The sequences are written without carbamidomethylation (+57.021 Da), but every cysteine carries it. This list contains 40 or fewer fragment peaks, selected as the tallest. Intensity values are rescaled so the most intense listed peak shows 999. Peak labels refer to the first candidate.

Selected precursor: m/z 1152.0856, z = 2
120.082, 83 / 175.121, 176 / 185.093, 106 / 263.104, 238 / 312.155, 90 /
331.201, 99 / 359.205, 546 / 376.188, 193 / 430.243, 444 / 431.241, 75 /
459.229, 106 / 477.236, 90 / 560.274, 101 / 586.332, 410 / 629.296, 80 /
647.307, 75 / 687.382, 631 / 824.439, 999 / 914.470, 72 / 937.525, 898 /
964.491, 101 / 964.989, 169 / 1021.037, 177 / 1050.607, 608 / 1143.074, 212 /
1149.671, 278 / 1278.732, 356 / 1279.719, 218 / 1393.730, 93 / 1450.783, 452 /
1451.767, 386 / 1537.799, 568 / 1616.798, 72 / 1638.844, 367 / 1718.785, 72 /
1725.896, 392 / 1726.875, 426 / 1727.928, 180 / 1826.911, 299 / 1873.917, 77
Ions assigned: 175.121: y1 +R, 359.205: y3 +PS, 430.243: y4 +A, 586.332: y6 +GV, 687.382: y7 +T, 824.439: y8 +H, 937.525: y9 +L, 1050.607: y10 +I, 1149.671: y11 +V, 1278.732: y12 +E, 1450.783: y14 +GD, 1537.799: y15 +S, 1638.844: y16 +T, 1725.896: y17 +S, 1826.911: y18 +T, 964.491: y19^2 +T, 1021.037: y20^2 +L, 263.104: b2 +FD, 376.188: b3 +L, 477.236: b4 +T, 1616.798: b15, 1873.917: b18 +TGV, 459.229: b4-H2O, 560.274: b5-H2O, 647.307: b6-H2O, 1143.074: parent-H2O^2, 185.093: int(PS), 120.082: Imm-F, 964.989: y19^2 13C
Call: FDLTTSTSGDEVILHTGVAPSR (confidence 0.99)
Precursor mass error: +5.4 ppm
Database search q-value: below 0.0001
Measured neutral mass: 2302.157 Da
Order not fixed by the main ion series: F1-D2, G9-D10, G17-V18, P20-S21

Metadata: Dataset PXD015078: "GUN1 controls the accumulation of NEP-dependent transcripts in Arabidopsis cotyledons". Material from Arabidopsis thaliana was analysed. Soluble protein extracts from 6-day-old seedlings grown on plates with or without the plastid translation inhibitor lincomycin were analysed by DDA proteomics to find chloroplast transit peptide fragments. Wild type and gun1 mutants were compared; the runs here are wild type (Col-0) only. Recorded for this sample: strain: Col-0; genotype: wild type; material: seedlings (cotyledons); treatment: none (no lincomycin); time: 6 days after sowing; extract: soluble protein fraction. The proteins were cleaved with trypsin. These spectra were measured on Q Exactive.